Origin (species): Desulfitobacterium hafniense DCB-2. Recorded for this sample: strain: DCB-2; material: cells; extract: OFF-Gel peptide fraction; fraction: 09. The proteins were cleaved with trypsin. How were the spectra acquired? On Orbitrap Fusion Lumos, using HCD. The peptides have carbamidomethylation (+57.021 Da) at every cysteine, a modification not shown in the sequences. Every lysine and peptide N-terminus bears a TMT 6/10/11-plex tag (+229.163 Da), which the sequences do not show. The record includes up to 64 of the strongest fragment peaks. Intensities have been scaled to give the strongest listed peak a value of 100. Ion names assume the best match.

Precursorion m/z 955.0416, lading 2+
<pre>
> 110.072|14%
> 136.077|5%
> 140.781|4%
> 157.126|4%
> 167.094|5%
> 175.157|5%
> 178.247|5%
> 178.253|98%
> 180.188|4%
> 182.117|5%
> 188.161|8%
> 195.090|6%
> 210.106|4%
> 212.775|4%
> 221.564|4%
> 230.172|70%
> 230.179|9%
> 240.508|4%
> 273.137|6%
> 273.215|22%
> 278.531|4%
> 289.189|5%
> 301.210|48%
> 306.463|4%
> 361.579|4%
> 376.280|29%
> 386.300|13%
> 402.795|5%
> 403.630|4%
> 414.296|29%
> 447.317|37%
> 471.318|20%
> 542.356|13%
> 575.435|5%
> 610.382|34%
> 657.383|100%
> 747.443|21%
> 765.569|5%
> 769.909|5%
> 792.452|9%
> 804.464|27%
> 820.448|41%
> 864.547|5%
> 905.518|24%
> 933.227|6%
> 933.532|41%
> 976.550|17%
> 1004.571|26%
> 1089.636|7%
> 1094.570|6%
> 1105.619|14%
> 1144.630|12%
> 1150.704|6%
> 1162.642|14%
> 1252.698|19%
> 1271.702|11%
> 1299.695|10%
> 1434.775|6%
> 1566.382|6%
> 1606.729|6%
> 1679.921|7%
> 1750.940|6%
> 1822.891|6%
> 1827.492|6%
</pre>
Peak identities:
y1 376.280
y2 447.317
y3 610.382
y4 747.443
y5 804.464
y6 905.518
y7 976.550
y8 1089.636
y9 1252.698
b1 301.210
b2 414.296
b3 471.318
b4 542.356
b5 657.383
b6 820.448
b7 933.532
b8 1004.571
b9 1105.619
b10 1162.642
b11 1299.695
b10-H2O 1144.630
a1 273.215
a2 386.300
a6 792.452
a11 1271.702
internal GH-CO 167.094
internal GH 195.090
immonium H 110.072
immonium Y 136.077
whole tag 230.172
Sequence: ALGADYLATGHYAK, probability 99%
Mods: only the fixed ones
Formula: C82[13C]8H139N19[15N]2O24
Monoisotopic mass: 1908.0511 Da
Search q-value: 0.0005
Protein match: tRNA-specific 2-thiouridylase MnmA (mnmA, Q24US9)
Location: 120-133
Order not shown by the fragments: none